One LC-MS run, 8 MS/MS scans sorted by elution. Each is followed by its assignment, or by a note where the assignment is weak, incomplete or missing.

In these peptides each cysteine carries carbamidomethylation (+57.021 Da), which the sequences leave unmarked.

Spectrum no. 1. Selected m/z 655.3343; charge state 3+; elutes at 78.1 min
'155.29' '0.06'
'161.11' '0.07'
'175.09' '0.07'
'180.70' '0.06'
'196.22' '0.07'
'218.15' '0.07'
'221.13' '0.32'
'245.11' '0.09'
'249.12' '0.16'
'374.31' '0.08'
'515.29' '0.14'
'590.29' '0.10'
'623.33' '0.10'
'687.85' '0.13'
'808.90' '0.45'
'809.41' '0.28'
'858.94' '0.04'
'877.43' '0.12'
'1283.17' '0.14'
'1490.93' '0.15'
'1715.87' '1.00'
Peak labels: 515.29 -> y9^2 | 623.33 -> y11^2 +TN(deam) | 687.85 -> y12^2 +E | 808.90 -> y14^2 +NQ | 1715.87 -> y15 +V | 249.12 -> b2 +TF | 590.29 -> b5 +VNQ | 221.13 -> a2
First choice: TFVNQETN(deam)GRDQLALTR
Estimated confidence: 90%

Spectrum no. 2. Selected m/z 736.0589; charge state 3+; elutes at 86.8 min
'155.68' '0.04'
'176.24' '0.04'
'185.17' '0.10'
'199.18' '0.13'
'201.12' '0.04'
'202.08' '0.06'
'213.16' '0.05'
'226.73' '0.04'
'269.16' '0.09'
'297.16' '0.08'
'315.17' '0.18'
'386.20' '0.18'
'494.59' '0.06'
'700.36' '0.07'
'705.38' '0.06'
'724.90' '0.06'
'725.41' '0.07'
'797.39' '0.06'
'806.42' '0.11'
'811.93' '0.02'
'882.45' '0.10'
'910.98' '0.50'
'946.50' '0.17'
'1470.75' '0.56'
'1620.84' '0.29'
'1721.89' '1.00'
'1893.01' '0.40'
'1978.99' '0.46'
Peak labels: 724.90 -> y13^2 | 1620.84 -> y15 +GD | 1721.89 -> y16 +T | 910.98 -> y17^2 +V | 946.50 -> y18^2 +A | 202.08 -> b2 +(carb)-GT | 315.17 -> b3 +L | 386.20 -> b4 +A | 297.16 -> b3-H2O | 201.12 -> internal VT
First choice: (carb)-GTLAVTGDAFSRQESGVALRK
Estimated confidence: 35%

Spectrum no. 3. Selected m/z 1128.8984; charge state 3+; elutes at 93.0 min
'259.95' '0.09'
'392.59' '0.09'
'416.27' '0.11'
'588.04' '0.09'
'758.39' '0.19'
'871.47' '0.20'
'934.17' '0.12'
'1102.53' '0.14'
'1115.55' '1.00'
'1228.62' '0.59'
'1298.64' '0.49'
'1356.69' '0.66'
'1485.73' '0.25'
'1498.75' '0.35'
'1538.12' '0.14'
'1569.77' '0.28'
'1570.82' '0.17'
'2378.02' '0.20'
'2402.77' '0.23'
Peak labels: 416.27 -> y3 +LQR | 758.39 -> y6 +NNN | 871.47 -> y7 +I | 1115.55 -> y9 +N(deam)E | 1228.62 -> y10 +L | 1356.69 -> y12 +GA | 1485.73 -> y13 +E | 1298.64 -> b13 | 1498.75 -> b15 +SI | 1569.77 -> b16 +A
First choice: GLTQASRNANDGISIAQTTEGALN(deam)EINNNLQR
Estimated confidence: 85%

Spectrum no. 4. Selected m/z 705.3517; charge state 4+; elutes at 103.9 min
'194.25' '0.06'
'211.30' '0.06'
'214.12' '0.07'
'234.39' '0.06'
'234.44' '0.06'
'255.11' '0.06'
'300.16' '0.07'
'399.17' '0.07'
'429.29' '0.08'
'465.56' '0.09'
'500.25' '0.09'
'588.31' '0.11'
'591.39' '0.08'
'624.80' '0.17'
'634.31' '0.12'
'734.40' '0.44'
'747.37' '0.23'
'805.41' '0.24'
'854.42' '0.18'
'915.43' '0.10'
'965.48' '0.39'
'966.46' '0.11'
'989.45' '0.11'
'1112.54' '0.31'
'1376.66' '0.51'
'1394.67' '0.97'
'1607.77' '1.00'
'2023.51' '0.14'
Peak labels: 734.40 -> y6 | 965.48 -> y8 +CA | 1112.54 -> y9 +F | 500.25 -> b4 | 1394.67 -> b13 | 465.56 -> b13^3 | 747.37 -> b14^2 +V | 1607.77 -> b15 +N | 624.80 -> b12-H2O^2 | 1376.66 -> b13-H2O | 214.12 -> internal VN
First choice: VERN(deam)GSVHIDASQVNVFCAPYDLVK
Estimated confidence: 85%

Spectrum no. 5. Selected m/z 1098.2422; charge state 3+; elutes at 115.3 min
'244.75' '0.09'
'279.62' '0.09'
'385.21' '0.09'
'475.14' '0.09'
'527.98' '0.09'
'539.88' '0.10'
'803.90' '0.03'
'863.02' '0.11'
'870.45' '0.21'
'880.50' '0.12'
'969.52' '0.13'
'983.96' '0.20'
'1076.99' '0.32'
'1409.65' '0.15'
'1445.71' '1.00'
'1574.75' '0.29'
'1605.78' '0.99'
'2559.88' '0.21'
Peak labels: 870.45 -> y7 | 969.52 -> y8 +V | 1445.71 -> y12 | 1574.75 -> y13 +E | 385.21 -> b4
First choice: VIN(deam)GIVELPKDQAVQLEPYDTVTVQGFYR
Estimated confidence: 60%

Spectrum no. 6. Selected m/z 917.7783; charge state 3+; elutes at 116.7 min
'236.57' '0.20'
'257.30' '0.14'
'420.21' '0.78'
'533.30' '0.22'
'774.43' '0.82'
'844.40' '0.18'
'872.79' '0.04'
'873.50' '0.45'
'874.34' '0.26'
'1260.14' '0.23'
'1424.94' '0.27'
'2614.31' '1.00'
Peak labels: 420.21 -> y4 | 533.30 -> y5 +I | 774.43 -> y8 +GAL | 873.50 -> y9 +V | 874.34 -> b9-NH3
First choice: ATGMDVNAMLSGPM(ox)GGDQQVGALISEGK with an M+1 precursor
Estimated confidence: 40%
Not ruled out: ATGMDVNAM(ox)LSGPMGGDQQVGALISEGK with an M+1 precursor [10%]; ATGM(ox)DVNAMLSGPMGGDQQVGALISEGK with an M+1 precursor [10%]
Same sequence; the site is what is uncertain.

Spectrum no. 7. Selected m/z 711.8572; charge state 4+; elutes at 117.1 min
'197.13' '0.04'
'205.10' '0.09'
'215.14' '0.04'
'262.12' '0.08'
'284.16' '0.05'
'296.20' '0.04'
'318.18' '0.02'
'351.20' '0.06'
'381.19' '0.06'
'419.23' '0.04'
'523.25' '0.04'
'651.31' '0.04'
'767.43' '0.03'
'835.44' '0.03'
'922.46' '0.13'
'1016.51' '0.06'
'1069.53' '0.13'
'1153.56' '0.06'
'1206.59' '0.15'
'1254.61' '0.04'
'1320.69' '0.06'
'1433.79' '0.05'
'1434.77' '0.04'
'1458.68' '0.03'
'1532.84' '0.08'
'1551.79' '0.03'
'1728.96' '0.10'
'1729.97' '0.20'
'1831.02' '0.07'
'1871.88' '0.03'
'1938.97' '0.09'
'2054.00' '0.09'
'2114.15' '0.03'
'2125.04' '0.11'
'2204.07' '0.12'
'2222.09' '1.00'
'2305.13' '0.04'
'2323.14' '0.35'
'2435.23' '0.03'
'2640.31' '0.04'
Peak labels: 351.20 -> y3 +GFK | 523.25 -> y5 +GN(deam) | 651.31 -> y6 +Q | 835.44 -> y8 +AI | 922.46 -> y9 +S | 1069.53 -> y10 +F | 1206.59 -> y11 +H | 1551.79 -> y14 +VFV | 1938.97 -> y18 | 2054.00 -> y19 +D | 2125.04 -> y20 +A | 2222.09 -> y21 +P | 2323.14 -> y22 +T | 2640.31 -> y25 +GFI | 205.10 -> b2 +GF | 262.12 -> b3 +G | 2204.07 -> y21-H2O | 1153.56 -> y22-NH3^2 | 2305.13 -> b22-NH3 | 197.13 -> internal IT-H2O | 215.14 -> internal IT | 318.18 -> internal GFI | 419.23 -> internal GFIT
First choice: GFGFITPADGSKDVFVHFSAIQGN(deam)GFK
Estimated confidence: 99%

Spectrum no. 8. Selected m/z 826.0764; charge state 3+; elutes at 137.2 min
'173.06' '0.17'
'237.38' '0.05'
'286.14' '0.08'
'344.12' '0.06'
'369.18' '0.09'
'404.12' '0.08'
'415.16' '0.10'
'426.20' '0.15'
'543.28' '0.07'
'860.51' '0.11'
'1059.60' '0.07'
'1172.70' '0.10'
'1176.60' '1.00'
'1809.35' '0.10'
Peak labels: 1176.60 -> y10 | 173.06 -> b1 +(carb)-E | 286.14 -> b2 +L | 543.28 -> b5 +TGV | 369.18 -> b3-H2O | 426.20 -> b4-H2O | 404.12 -> internal AGCD
First choice: (carb)-ELTGVAGCDVAIAPPEMYIDLAK
Estimated confidence: 40%

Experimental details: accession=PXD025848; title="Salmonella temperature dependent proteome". The sample analysed here came from Salmonella enterica subsp. enterica serovar Typhimurium str. 14028S. Late-log cells lysed in 9.3 M urea; DTT reduction, iodoacetamide alkylation, LysC/trypsin digestion; nano-LC on PepMap C18 (50 cm, 180 min gradient) with Q Exactive Plus, data-dependent MS/MS, label-free quantification. Sample details: strain: 14028s (NCTC 12023); genotype: wild type; material: whole cell lysate; treatment: growth temperature 20 °C; medium: LB medium. Protein digestion was performed with trypsin.